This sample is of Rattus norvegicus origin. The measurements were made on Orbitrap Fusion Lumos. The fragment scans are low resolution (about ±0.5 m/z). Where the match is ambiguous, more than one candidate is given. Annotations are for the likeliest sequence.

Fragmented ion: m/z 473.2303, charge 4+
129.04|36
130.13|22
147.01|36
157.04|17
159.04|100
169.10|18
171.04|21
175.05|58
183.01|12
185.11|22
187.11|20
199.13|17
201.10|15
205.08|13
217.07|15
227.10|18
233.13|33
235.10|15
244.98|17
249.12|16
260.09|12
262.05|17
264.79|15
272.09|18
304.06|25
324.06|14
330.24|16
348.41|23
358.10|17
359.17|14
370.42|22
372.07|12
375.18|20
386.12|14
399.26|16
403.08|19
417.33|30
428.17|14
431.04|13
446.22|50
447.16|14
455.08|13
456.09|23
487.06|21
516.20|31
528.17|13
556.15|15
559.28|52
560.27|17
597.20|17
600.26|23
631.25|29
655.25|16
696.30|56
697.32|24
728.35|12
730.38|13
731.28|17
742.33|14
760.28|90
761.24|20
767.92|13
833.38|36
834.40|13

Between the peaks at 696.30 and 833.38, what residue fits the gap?
Subtraction gives 137.08, which matches the residue mass of histidine (H) (137.06).

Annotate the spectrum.
262.05 y2
375.18 y3
446.22 y4
559.28 y5
696.30 y6
833.38 y7
417.33 y7++
655.25 y11++
728.35 y12++
428.17 y4-H2O
304.06 b3-H2O
147.01 a2
157.04 b2-H2O or y1-H2O
175.05 y1 or b2
447.16 y4 M+1
560.27 y5 M+1
834.40 y7 M+1

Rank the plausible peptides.
- SSM[Oxidation]LFDTMQHHLALSR [0.99]